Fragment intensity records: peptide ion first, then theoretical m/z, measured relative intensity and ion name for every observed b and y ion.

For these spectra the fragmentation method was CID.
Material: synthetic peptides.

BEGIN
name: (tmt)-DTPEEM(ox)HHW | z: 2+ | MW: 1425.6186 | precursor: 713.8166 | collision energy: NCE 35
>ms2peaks
342.156	19 y2
345.197	9 b1
446.245	6 b2
479.215	4 y3
491.198	2 y7++
541.722	1 y8++
543.298	14 b3
611.772	100 b8++
626.250	7 y4
672.340	23 b4
755.293	4 y5
801.383	15 b5
884.336	5 y6
948.418	9 b6
981.388	6 y7
1082.436	4 y8
1085.477	33 b7
END

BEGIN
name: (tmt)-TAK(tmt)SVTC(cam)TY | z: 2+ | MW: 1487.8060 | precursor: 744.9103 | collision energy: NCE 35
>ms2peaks
283.129	3 y2
331.218	8 b1
402.255	8 b2
423.776	13 b4++
443.159	13 y3
473.310	35 b5++
523.834	36 b6++
544.207	3 y4
579.805	1 y8++
603.849	86 b7++
643.276	3 y5
654.373	100 b8++
730.308	4 y6
759.513	6 b3
846.545	8 b4
945.613	19 b5
1046.661	13 b6
1087.566	10 y7
1158.603	19 y8
1206.692	3 b7
END

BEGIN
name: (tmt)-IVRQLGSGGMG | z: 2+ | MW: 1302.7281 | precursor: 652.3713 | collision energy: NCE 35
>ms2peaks
207.080	4 y2
264.101	1 y3
321.123	2 y4
343.254	23 b1
408.155	4 y5
420.287	8 b5++
431.714	1 y9++
442.323	15 b2
448.798	8 b6++
465.176	7 y6
481.248	2 y10++
492.314	14 b7++
520.824	23 b8++
549.335	100 b9++
578.260	10 y7
598.424	14 b3
614.855	71 b10++
706.319	3 y8
726.482	6 b4
839.566	13 b5
862.420	22 y9
896.588	9 b6
961.488	40 y10
983.620	7 b7
1040.641	4 b8
1097.663	20 b9
END

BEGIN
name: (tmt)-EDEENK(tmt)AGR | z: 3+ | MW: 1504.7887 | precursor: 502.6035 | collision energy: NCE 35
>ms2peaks
175.119	24 y1
232.140	4 y2
303.178	8 y3
330.721	8 y4++
359.213	15 b1
387.743	59 y5++
452.264	45 y6++
474.240	100 b2
516.785	87 y7++
574.299	19 y8++
602.317	44 b6++
603.282	35 b3
637.835	27 b7++
660.435	2 y4
666.346	93 b8++
732.325	28 b4
774.478	2 y5
846.368	10 b5
END

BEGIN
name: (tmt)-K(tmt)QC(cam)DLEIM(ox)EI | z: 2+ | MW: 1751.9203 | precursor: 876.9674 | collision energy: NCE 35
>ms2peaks
408.180	5 y3
521.264	3 y4
552.318	12 b5++
587.428	7 b1
616.839	100 b6++
650.307	2 y5
673.381	71 b7++
715.487	25 b2
746.899	61 b8++
763.391	21 y6
811.420	98 b9++
990.544	32 b4
1103.628	10 b5
1166.507	1 y9
1232.671	23 b6
1345.755	19 b7
END

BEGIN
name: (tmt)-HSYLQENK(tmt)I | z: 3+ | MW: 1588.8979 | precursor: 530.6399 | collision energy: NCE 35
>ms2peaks
309.166	5 b3++
365.708	12 b4++
367.229	2 b1
430.756	39 y5++
454.261	2 b2
487.298	100 y6++
489.360	8 y2
494.258	31 b6++
551.280	7 b7++
603.403	16 y3
617.324	12 b3
729.909	1 b8++
730.409	16 b4
732.445	15 y4
858.467	4 b5
860.504	3 y5
END

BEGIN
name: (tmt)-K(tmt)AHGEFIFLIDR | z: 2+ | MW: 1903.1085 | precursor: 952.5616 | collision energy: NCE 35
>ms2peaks
290.146	2 y2
403.230	3 y3
516.314	5 y4
564.832	21 b6++
587.428	58 b1
621.374	31 b7++
658.465	19 b2
659.351	7 y11++
663.382	15 y5
694.908	35 b8++
751.450	75 b9++
776.466	6 y6
795.524	26 b3
807.992	24 b10++
852.546	10 b4
865.506	55 b11++
923.535	44 y7
981.588	28 b5
1052.578	5 y8
1109.599	30 y9
1128.657	10 b6
1241.741	19 b7
1246.658	30 y10
1317.695	44 y11
1388.809	14 b8
1501.893	11 b9
1614.977	6 b10
1730.004	100 b11
END

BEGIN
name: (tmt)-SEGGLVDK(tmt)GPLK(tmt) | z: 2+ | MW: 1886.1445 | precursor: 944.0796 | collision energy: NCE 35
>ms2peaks
317.202	2 b1
376.276	10 y1
446.245	7 b2
489.360	2 y2
503.266	2 b3
560.288	5 b4
586.413	8 y3
607.897	2 y7++
622.866	2 b8++
643.434	21 y4
651.377	2 b9++
673.372	7 b5
692.950	1 y9++
721.461	25 y10++
756.445	10 b11++
772.440	13 b6
785.982	2 y11++
887.467	84 b7
1000.692	100 y5
1115.719	14 y6
1214.787	5 y7
1244.725	12 b8
1301.747	9 b9
1327.871	2 y8
1384.893	3 y9
1441.914	10 y10
1511.883	13 b11
1570.957	2 y11
END

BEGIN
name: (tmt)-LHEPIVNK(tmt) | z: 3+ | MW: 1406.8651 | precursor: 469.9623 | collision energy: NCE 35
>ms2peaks
240.660	3 b2++
245.663	3 y2++
295.197	8 y3++
305.182	11 b3++
343.254	3 b1
351.739	5 y4++
353.708	38 b4++
376.276	35 y1
400.266	80 y5++
410.250	100 b5++
459.784	80 b6++
480.313	15 b2
490.319	78 y2
516.806	23 b7++
533.316	10 y7++
589.387	84 y3
609.356	58 b3
702.471	4 y4
706.409	2 b4
799.524	5 y5
819.493	7 b5
918.561	1 b6
END

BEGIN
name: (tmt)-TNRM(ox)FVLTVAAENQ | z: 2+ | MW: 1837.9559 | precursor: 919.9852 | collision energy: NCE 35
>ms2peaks
532.236	8 y5
604.837	23 b8++
631.305	8 y6
654.371	23 b9++
689.889	62 b10++
725.408	31 b11++
789.929	100 b12++
846.951	69 b13++
994.534	23 b6
1107.618	31 b7
1208.666	15 b8
1307.734	31 b9
1378.771	15 b10
1449.809	15 b11
1578.851	8 b12
END

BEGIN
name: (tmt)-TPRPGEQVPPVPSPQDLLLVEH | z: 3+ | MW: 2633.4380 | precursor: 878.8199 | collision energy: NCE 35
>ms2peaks
249.140	1 y4++
285.119	3 y2
331.218	1 b1
341.216	4 b4++
384.188	4 y3
434.248	3 b6++
497.272	5 y4
498.277	8 b7++
532.293	3 y9++
547.811	26 b8++
584.372	2 b3
596.338	9 b9++
610.356	3 y5
624.335	3 y11++
644.864	7 b10++
673.869	1 y12++
694.398	100 b11++
723.440	7 y6
742.925	3 b12++
770.922	21 y14++
786.441	14 b13++
820.456	2 y15++
834.967	3 b14++
838.467	5 y7
867.489	1 b6
884.486	1 y16++
898.996	3 b15++
956.510	23 b16++
995.547	2 b7
1013.052	21 b17++
1063.578	4 y9
1069.594	41 b18++
1094.616	23 b8
1126.136	27 b19++
1152.621	4 y21++
1175.670	51 b20++
1240.192	34 b21++
1247.663	19 y11
1387.790	11 b11
1443.784	3 y13
1540.837	9 y14
1571.874	1 b13
END

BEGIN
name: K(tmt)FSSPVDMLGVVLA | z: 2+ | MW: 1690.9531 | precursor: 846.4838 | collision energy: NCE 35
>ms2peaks
458.297	2 y5
505.334	3 b2
561.297	1 b8++
571.381	6 y6
592.366	2 b3
617.839	3 b9++
646.350	18 b10++
679.398	7 b4
695.884	70 b11++
702.422	5 y7
745.418	100 b12++
776.450	2 b5
801.960	73 b13++
817.449	10 y8
875.519	3 b6
916.517	2 y9
990.546	3 b7
1013.570	2 y10
1121.586	3 b8
1234.670	5 b9
1291.692	2 b10
1390.760	6 b11
END